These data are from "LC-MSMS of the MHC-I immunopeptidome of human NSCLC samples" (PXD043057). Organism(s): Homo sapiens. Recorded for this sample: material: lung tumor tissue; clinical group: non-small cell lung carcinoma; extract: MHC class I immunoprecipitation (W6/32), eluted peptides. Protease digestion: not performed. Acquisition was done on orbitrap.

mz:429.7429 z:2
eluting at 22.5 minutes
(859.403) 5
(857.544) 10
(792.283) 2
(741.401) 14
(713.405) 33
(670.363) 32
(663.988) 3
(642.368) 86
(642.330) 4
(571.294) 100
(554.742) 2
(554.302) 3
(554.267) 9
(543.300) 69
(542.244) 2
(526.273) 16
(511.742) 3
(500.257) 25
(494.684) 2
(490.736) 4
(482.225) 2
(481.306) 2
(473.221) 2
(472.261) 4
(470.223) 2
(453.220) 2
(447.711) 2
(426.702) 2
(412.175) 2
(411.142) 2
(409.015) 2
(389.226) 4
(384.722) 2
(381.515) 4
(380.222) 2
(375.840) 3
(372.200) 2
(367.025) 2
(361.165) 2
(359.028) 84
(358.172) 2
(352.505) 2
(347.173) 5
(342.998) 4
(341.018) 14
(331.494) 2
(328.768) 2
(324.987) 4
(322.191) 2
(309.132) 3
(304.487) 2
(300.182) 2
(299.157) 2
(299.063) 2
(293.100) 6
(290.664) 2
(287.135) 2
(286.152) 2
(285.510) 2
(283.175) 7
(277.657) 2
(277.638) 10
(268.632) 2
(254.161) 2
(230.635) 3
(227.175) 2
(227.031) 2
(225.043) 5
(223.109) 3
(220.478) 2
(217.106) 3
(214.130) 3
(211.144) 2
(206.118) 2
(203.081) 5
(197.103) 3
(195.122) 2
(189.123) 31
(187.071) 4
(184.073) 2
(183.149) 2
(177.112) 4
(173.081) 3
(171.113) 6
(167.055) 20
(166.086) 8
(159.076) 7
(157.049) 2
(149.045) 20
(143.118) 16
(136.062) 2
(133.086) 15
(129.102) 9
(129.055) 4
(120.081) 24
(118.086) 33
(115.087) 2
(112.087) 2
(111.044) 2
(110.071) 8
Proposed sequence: GRTGQAVAV
ID confidence: very high
PTMs: none | Molecular formula: C35H63N13O12 | Mass error: -0.8 ppm | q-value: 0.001 | Source protein: C-terminal-binding protein 2 (CTBP2, P56545) | Organism: Homo sapiens | Observed mass: 857.471 Da | Residues the ladder does not order: G1-R2, T3-G4
Fragment matches:
imm(R-NH3) 112.087
y(1) 118.086
y(2)-H2O 171.113
y(2) 189.123
b(2)-NH3 197.103
b(2) 214.130
b(6)-NH3++ 277.638
b(6)++ 286.152
TGQ internal 287.135
TGQA internal 358.172
b(4) 372.200
a(5) 472.261
b(5) 500.257
a(6) 543.300
b(6)-NH3 554.267
b(6) 571.294
a(7) 642.368
b(7) 670.363
a(8) 713.405
b(8) 741.401